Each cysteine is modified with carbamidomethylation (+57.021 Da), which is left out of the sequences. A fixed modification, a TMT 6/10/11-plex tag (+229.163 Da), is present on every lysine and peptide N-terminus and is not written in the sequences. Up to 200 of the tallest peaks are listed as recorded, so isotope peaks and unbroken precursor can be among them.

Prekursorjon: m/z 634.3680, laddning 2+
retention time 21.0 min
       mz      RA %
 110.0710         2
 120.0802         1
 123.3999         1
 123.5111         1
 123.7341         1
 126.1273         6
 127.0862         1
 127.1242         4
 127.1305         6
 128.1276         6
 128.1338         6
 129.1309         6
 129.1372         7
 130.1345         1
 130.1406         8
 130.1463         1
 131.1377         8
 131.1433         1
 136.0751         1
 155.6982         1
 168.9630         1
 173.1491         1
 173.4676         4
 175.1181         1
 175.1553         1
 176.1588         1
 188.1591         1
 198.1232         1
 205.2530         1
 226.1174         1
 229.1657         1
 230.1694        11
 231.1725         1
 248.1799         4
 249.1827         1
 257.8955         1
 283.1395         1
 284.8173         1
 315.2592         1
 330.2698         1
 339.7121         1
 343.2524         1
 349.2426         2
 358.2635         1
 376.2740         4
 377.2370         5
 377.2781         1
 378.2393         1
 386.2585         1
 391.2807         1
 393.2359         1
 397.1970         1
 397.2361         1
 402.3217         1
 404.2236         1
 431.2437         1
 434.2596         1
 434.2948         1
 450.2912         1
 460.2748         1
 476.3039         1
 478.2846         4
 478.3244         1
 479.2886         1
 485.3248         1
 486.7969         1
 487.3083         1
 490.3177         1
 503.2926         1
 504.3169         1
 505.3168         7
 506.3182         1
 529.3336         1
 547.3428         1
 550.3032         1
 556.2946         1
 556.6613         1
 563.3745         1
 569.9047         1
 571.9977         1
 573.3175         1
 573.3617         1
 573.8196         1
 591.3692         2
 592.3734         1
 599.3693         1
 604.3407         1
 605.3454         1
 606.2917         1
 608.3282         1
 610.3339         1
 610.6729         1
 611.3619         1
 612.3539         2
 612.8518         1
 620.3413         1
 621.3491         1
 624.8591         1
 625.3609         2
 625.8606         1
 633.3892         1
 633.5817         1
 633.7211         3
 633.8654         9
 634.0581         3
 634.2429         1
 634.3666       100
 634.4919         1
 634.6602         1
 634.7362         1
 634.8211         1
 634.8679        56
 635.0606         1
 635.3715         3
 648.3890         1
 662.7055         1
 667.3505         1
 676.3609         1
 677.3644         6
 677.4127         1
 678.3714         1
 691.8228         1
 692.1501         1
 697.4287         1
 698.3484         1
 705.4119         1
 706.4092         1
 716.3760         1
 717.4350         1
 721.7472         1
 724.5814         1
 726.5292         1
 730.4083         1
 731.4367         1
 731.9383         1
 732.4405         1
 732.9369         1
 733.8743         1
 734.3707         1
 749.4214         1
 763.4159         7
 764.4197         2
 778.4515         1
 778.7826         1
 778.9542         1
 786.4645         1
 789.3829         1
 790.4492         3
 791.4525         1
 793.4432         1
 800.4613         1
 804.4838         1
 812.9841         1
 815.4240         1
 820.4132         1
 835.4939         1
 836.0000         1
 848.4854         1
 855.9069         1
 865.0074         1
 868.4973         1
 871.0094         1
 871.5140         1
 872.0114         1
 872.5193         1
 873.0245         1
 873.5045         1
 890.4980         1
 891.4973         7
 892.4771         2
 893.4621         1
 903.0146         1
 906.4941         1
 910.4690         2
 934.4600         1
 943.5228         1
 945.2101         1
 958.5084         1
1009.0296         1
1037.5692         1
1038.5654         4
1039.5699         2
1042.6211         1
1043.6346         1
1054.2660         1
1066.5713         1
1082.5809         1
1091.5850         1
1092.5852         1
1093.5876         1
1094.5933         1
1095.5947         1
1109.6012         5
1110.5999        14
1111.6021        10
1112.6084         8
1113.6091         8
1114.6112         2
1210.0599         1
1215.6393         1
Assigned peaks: Imm-F 120.0802; reporter 126.1273; reporter 127.1242; reporter 127.1305; reporter 128.1276; reporter 128.1338; reporter 129.1309; reporter 129.1372; reporter 130.1345; reporter 130.1406; reporter 130.1463; reporter 131.1377; reporter 131.1433; whole tag 230.1694; whole tag 13C 231.1725; a1 349.2426; y1-H2O 358.2635; y1 376.2740; b1 377.2370; y1 13C 377.2781; b1 13C 378.2393; a2 450.2912; b2-H2O 460.2748; b2 478.2846; b2 13C 479.2886; y2-H2O 487.3083; y2 505.3168; y2 13C 506.3182; a3 563.3745; b3-H2O 573.3617; b3 591.3692; b3 13C 592.3734; y3 620.3413; y3 13C 621.3491; prec-H2O(2+) 625.3609; prec-H2O(2+) 13C 625.8606; prec(2+) 634.3666; b4 648.3890; y4 677.3644; y4 13C 678.3714; b5 763.4159; b5 13C 764.4197; y5 790.4492; y5 13C 791.4525; y6 891.4973
Sequence: FTIGDEK
Confidence: 0.99
Monoisotopic mass: 1266.7225 Da
Error: -0.9 ppm
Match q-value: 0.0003
Protein: hydroxyacylglutathione hydrolase (CTHT_0066070, G0SGE8)
Protein positions: 213-219
Organism: Chaetomium thermophilum
Precursor neutral mass: 1266.721 Da

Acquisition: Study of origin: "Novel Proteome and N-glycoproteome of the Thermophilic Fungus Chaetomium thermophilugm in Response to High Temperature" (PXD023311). Source species: Thermochaetoides thermophila. Sample conditions: strain: CGMCC 3.17990; material: mycelium; medium: CCM medium; time: 3 days growth; temperature: 30, 50 and 55 °C mixed in one TMT set; fraction: 17. The peptides come from proteins digested with trypsin. Instrument used: Q Exactive Plus. Fragmentation used: HCD.